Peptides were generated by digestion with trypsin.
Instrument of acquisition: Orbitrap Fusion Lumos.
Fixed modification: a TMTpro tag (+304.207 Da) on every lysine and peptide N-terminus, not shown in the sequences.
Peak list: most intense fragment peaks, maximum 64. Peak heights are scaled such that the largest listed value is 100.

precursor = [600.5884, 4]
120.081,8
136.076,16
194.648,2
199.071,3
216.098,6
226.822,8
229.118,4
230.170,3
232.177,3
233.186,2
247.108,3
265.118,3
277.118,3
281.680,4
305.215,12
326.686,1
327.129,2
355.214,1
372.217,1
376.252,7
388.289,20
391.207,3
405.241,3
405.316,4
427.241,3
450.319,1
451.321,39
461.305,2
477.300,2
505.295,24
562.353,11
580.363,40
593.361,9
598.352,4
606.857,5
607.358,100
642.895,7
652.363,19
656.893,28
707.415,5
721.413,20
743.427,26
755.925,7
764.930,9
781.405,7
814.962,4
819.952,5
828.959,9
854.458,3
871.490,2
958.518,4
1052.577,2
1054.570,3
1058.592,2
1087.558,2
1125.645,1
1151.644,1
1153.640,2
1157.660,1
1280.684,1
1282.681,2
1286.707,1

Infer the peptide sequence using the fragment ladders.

A precursor at m/z 600.5884 with charge 4+ means a neutral mass of 2398.324 Da.

y ladder from the C-terminus, baseline water + proton = 19.018:
y1 451.321: +432.303 = K(+304.21)
y2 580.363: +129.042 = E
y3 743.427: +163.064 = Y
y4 871.490: +128.063 = Q
y5 958.518: +87.028 = S
y6 1087.558: +129.040 = E
Delta (MH+ - last y): 1311.77 = a gap, left open

With a proton (1.007) as the starting point, the b ladder from the N-terminus reads:
b1 376.252: +375.245 = A with the terminal +304.21
b2 505.295: +129.043 = E
b3 652.363: +147.068 = F
b4 781.405: +129.042 = E

The complement of y 1087.558 lies 531.38 from b 781.405: tentatively K(+304.21) + V, order unknown

What the steps support is AEFE<gap 531.38>ESQYEK; they leave the rest open.

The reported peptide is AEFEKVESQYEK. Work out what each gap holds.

531.38: K(+304.21)V, 531.371 by calculation
The whole peptide comes to 2398.320 Da, against 2398.324 measured.

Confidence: very high, 99%
Ions assigned:
  120.081 imm. F
  136.076 imm. Y
  216.098 internal SQ
  229.118 internal VE
  277.118 internal EF
  281.680 y2-H2O++
  305.215 tag ion
  372.217 y3++
  376.252 b1
  427.241 y4-H2O++
  451.321 y1
  477.300 a2
  505.295 b2
  562.353 y2-H2O
  580.363 y2
  598.352 b5-H2O++
  607.358 b5++
  652.363 b3
  656.893 b6++
  721.413 b7++
  743.427 y3
  755.925 b8-H2O++
  764.930 b8++
  781.405 b4
  819.952 b9-H2O++
  828.959 b9++
  854.458 y4-NH3
  871.490 y4
  958.518 y5
  1087.558 y6